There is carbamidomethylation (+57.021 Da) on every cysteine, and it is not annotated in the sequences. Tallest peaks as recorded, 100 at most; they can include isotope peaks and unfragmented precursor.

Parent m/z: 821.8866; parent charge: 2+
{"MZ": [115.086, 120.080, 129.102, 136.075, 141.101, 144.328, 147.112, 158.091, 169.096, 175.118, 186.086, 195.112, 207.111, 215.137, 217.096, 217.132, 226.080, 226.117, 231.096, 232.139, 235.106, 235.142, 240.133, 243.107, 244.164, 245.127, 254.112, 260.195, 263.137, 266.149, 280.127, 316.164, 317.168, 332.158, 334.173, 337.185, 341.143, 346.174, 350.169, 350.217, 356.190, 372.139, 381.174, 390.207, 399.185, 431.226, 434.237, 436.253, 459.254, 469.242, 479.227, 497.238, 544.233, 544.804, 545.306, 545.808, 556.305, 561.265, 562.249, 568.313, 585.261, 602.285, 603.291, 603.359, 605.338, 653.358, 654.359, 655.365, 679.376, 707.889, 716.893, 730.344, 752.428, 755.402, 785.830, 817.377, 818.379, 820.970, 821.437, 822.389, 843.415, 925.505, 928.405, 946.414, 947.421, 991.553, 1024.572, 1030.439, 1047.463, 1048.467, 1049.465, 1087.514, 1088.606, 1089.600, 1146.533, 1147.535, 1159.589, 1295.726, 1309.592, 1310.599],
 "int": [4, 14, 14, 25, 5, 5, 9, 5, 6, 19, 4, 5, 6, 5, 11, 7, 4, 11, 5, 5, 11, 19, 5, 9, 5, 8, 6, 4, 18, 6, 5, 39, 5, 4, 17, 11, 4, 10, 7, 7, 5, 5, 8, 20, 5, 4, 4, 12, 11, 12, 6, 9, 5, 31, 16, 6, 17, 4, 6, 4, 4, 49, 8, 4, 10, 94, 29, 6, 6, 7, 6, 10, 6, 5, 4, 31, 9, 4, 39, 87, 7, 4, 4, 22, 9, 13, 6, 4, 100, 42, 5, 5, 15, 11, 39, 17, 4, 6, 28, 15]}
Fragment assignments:
ion	m/z
imm F	120.080
imm Y	136.075
y1-NH3	158.091
y1	175.118
a2	207.111
b2-H2O	217.096
internal QP	226.117
internal TE	231.096
y2	232.139
b2	235.106
internal VY-CO	235.142
internal VY	263.137
b3-H2O	316.164
b3-H2O isotope	317.168
internal SVY-H2O	332.158
b3	334.173
internal QPD	341.143
internal SVY	350.169
y4	390.207
a4	469.242
b4-H2O	479.227
b4	497.238
y6-NH3	585.261
y6	602.285
y6 isotope	603.291
y7	730.344
y8	817.377
y8 isotope	818.379
y9-H2O	928.405
y9	946.414
y9 isotope	947.421
y10-NH3	1030.439
y10	1047.463
y10 isotope	1048.467
y10 2nd isotope	1049.465
y11	1146.533
y11 isotope	1147.535
y12	1309.592
y12 isotope	1310.599
Rank 1: FSVYVTESQPDSAGR (0.99)
Mods: none
Formula: C71H107N19O26
Theoretical neutral mass: 1641.7635 Da
Precursor mass error: -2.9 ppm
Matched intensity: 50%
Source protein: Translation initiation factor eIF2B subunit alpha (EIF2B1, A0A671UNS2)
Protein positions: 151-165
Organism: Sparus aurata
Stretches of unproven order: F1-S2, P10-D11, S12-A13

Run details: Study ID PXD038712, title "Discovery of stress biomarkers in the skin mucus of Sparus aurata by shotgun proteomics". The sample comes from Sparus aurata. Sample details: material: skin mucus; treatment: repeated net-handling. Digestion enzyme: trypsin. Spectra were acquired on Q Exactive.